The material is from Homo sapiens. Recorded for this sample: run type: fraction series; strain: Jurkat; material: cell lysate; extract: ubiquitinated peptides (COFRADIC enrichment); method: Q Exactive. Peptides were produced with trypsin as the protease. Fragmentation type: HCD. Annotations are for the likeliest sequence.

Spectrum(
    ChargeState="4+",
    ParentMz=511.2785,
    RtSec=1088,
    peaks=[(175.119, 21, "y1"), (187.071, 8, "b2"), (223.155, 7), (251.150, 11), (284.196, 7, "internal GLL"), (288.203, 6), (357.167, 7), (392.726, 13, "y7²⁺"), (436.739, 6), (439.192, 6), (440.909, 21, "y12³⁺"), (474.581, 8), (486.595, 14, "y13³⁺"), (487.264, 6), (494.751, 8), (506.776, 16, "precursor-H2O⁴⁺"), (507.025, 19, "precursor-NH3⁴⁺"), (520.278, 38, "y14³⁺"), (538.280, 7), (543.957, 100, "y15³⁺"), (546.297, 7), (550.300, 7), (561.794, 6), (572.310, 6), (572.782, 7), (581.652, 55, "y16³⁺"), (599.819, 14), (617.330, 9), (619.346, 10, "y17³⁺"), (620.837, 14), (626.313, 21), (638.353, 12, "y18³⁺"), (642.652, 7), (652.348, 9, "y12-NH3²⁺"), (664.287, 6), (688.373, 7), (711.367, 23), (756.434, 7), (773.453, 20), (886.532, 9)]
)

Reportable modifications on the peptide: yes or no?
Yes, specifically deamidation on Q12.

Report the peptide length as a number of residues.
19 residues.

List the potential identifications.
EGLLATHPRPGQ[Deamidated]ERPGVAR
Probability correct: 90%
Lower-ranked matches: EGLLATHPRPGQERPGVAR picked at isotope +1 (confidence 10%)
The 1 Da shift has two readings: isotope or deamidation.

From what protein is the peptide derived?
Microtubule-associated protein 1S (MAP1S, Q66K74), residues 485 to 503.

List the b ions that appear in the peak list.
b2.

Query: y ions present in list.
y1, y7, y12, y13, y14, y15, y16, y17 and y18.